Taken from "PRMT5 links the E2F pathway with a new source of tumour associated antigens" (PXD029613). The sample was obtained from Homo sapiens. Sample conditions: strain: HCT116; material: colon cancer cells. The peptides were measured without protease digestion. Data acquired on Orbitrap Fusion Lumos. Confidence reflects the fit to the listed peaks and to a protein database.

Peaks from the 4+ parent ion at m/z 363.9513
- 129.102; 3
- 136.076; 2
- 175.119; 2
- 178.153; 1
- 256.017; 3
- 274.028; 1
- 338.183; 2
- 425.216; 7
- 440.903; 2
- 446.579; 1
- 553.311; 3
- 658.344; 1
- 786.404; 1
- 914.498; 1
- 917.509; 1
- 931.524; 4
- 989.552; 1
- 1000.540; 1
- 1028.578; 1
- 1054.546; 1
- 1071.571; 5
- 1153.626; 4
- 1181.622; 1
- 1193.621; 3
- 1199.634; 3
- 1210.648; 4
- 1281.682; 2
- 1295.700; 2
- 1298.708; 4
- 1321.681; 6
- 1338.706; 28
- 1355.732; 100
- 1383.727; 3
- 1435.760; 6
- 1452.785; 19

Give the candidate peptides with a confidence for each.
PGARARYQKSYR, probability 0.99

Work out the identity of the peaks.
1355.732: y11; 1338.706: y11-NH3; 1452.785: precursor; 425.216: y3; 1071.571: y8; 1210.648: y9-NH3; 1298.708: y10; 553.311: y4; 338.183: y2; 1281.682: y10-NH3; 175.119: y1; 136.076: Y immonium; 1054.546: y8-NH3; 1028.578: b9; 1000.540: y7

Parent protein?
Small ribosomal subunit protein uS9 (RPS16, P62249), residues 135 to 146.

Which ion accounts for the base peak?
m/z 1355.732 is y11: the last 11 residues (GARARYQKSYR), charge 1+.

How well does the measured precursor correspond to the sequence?
m/z (calc) = 363.9509; error = +1.0 ppm.

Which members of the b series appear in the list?
b9.